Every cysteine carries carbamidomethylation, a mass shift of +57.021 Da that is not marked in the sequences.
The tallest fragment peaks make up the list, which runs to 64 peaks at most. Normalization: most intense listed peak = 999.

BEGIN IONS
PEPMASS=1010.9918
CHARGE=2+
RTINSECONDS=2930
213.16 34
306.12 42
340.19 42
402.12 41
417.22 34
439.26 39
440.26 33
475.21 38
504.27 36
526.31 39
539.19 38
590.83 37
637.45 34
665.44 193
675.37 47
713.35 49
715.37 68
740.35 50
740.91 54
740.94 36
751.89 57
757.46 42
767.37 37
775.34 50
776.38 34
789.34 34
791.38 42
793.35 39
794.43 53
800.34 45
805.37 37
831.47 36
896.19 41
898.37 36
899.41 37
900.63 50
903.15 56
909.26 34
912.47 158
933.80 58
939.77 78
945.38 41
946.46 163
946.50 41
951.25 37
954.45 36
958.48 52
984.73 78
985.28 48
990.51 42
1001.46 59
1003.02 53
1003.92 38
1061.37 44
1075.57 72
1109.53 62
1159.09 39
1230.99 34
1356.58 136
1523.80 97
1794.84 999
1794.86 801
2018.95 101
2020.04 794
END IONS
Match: LLPIEVSCYPSEEEISR, 0.90
Modified residues: only the fixed ones
Formula: C88H141N21O31S
Calculated monoisotopic mass: 2019.9823 Da
Precursor mass error: -6.6 ppm
Share of listed intensity explained: 30%
Bonds covered: 6 of 16
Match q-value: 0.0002
Observed mass: 2019.969 Da
Assigned peaks: 340.19: internal-PIE; 439.26: internal-PIEV; 504.27: y4; 665.44: b6; 946.46: y8; 954.45: y16++; 1075.57: b9; 1109.53: y9; 1356.58: y11; 1794.84: y15

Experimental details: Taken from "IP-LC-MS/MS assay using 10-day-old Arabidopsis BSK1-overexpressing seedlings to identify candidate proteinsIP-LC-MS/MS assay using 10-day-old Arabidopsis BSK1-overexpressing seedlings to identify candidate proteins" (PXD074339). The material is from Arabidopsis thaliana. Recorded for this sample: material: seedlings; time: 10 days; extract: anti-GFP immunoprecipitation. Digestion was done with trypsin. Fragmentation by CID; spectra measured on timsTOF Pro.